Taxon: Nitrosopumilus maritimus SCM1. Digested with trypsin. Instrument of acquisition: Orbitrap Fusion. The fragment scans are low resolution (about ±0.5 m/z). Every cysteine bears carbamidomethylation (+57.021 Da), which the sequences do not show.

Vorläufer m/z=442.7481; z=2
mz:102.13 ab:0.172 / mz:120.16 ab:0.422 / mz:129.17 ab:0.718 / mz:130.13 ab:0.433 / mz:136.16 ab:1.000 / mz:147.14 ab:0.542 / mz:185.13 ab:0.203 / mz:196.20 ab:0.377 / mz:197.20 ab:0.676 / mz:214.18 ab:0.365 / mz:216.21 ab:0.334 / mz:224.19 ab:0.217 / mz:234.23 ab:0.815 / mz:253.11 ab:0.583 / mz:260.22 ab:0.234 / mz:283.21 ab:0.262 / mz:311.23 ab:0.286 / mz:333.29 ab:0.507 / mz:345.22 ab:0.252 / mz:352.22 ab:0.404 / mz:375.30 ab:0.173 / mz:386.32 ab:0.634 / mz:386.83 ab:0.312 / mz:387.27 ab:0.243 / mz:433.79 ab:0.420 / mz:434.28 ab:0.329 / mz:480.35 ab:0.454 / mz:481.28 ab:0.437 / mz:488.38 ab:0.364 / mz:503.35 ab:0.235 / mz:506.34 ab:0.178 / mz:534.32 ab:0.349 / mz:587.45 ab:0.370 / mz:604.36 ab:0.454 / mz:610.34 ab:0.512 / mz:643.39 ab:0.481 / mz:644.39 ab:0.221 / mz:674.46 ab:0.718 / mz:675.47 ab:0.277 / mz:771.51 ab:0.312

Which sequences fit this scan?
QIYFVSK (confident)

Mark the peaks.
imm F = 120.16 | y1-H2O = 129.17 | imm Y = 136.16 | y1 = 147.14 | a2 = 214.18 | b2-H2O = 224.19 | y2 = 234.23 | y3 = 333.29 | precursor-H2O(2+) = 433.79 | y4 = 480.35 | b4-H2O = 534.32 | y5 = 643.39 | y5 M+1 = 644.39